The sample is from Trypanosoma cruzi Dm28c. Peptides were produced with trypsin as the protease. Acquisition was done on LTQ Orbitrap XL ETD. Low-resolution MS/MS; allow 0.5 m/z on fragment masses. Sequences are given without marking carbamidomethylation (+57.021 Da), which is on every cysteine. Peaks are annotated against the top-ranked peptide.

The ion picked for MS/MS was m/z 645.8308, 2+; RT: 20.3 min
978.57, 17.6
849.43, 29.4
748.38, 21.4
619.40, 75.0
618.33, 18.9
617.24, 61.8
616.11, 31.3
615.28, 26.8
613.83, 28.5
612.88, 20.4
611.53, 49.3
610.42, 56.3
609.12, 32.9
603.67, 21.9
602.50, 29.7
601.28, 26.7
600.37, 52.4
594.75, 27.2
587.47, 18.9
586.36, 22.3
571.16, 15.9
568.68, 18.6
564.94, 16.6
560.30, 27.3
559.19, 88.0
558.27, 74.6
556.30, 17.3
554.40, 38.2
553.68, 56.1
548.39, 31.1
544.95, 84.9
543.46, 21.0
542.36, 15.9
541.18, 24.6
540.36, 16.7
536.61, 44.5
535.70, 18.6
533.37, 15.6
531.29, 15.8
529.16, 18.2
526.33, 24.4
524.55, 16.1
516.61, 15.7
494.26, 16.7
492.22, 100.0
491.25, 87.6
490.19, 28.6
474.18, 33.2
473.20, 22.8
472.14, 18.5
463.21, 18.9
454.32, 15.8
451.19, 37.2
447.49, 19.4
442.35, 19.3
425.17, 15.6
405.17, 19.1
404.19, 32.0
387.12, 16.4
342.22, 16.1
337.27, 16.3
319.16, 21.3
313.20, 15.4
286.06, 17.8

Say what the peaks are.
  319.16 y3 +TAK
  447.49 y4 +Q
  548.39 y5 +T
  619.40 y6 +A
  748.38 y7 +E
  849.43 y8 +T
  978.57 y9 +E
  553.68 y10(2+) +Q
  610.42 y11(2+) +I
  313.20 b3 +AIQ
  442.35 b4 +E
  543.46 b5 +T
  531.29 y5-NH3
  526.33 b5-NH3
  425.17 b4-NH3 or y8(2+)

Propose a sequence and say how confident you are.
AIQETEATQTAK
Probability correct: 99%
Other contenders: none

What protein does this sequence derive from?
Paraflagellar rod component par4 (TCDM_07262, V5BJE7), residues 318 to 329.

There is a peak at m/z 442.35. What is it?
The identity of the m/z 442.35 peak is b4: the first 4 residues (AIQE), charge 1+.

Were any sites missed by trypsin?
No missed sites.

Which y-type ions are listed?
y3, y4, y5, y6, y7, y8, y9, y10 and y11.